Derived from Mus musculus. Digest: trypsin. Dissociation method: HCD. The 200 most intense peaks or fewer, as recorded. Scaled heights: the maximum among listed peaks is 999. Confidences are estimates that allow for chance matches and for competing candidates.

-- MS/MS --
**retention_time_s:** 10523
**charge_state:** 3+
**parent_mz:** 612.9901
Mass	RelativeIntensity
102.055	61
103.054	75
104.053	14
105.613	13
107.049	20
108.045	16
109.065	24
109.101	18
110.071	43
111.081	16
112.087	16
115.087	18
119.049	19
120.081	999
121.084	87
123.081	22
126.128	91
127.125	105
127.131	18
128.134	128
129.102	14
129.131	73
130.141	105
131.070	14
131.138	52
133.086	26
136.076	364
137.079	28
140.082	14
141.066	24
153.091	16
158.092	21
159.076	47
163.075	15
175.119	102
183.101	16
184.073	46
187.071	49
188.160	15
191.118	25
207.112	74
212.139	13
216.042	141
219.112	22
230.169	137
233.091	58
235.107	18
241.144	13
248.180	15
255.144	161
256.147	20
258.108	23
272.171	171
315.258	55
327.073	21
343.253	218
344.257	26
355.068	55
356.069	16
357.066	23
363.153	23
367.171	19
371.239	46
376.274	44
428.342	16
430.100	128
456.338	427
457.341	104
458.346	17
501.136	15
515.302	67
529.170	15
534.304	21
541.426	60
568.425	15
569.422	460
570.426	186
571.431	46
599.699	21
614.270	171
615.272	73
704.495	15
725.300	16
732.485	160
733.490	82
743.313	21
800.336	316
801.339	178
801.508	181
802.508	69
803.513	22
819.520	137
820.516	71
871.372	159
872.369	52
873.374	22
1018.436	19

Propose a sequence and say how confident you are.
[TMT6plex]-LLIYSFAGEY[Phospho]VPR, confident

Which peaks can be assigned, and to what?
102.055 -> Imm-E, 112.087 -> Imm-R-NH3, 120.081 -> Imm-F, 121.084 -> Imm-F iso1, 126.128 -> tag reporter, 127.125 -> tag reporter, 127.131 -> tag reporter, 128.134 -> tag reporter, 129.131 -> tag reporter, 130.141 -> tag reporter, 131.138 -> tag reporter, 136.076 -> Imm-Y, 137.079 -> Imm-Y iso1, 158.092 -> y(1)-NH3, 159.076 -> int. GE-CO, 175.119 -> y(1), 187.071 -> int. GE, 191.118 -> int. FA-CO, 207.112 -> int. SF-CO, 216.042 -> Imm-Y(ph), 219.112 -> int. FA, 230.169 -> intact tag, 235.107 -> int. SF, 255.144 -> y(2)-NH3, 256.147 -> y(2)-NH3 iso1, 258.108 -> int. AGE, 272.171 -> y(2), 315.258 -> a(1), 343.253 -> b(1), 344.257 -> b(1) iso1, 363.153 -> y(5)-H2O++, 371.239 -> y(3), 428.342 -> a(2), 430.100 -> int. GEY[Phospho], 456.338 -> b(2), 457.341 -> b(2) iso1, 458.346 -> b(2) iso2, 501.136 -> int. AGEY[Phospho], 529.170 -> int. GEY[Phospho]V, 541.426 -> a(3), 569.422 -> b(3), 570.426 -> b(3) iso1, 571.431 -> b(3) iso2, 704.495 -> a(4), 725.300 -> y(5)-H2O, 732.485 -> b(4), 733.490 -> b(4) iso1, 743.313 -> y(5), 800.336 -> y(6), 801.339 -> y(6) iso1, 801.508 -> b(5)-H2O, 802.508 -> b(5)-H2O iso1, 803.513 -> b(5)-H2O iso2, 819.520 -> b(5), 820.516 -> b(5) iso1, 871.372 -> y(7), 872.369 -> y(7) iso1, 873.374 -> y(7) iso2, 1018.436 -> y(8)

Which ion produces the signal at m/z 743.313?
The peak at m/z 743.313 is y(5): the last 5 residues (EYVPR), charge 1+.

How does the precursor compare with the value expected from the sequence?
Error in ppm: +3.2 (calculated m/z 612.9881).

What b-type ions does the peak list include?
b1, b2, b3, b4 and b5.